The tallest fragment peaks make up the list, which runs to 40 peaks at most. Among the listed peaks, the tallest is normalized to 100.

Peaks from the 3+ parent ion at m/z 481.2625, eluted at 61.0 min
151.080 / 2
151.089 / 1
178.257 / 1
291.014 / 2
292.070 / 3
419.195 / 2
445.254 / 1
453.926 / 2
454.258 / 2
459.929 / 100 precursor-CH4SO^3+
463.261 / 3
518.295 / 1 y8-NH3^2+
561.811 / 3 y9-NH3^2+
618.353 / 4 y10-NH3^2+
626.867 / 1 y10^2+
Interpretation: [Acetyl]-M[Oxidation]LSFFRRTLGR 60%
Neutral mass: 1440.766 Da

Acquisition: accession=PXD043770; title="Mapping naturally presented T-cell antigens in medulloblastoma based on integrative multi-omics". Species: Homo sapiens. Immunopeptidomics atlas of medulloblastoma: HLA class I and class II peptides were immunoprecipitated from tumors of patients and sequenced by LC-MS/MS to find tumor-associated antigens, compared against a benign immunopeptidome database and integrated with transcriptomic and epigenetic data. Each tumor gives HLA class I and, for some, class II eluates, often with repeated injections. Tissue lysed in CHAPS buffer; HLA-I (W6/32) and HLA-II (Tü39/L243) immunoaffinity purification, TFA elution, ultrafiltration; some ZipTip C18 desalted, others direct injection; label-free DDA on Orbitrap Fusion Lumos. Sample conditions: material: brain tumor tissue; clinical group: medulloblastoma; extract: HLA class I immunoprecipitation (W6/32). No enzymatic digestion preceded the measurement of these peptides. Instrument used: Orbitrap Fusion Lumos. Fragmentation used: CID.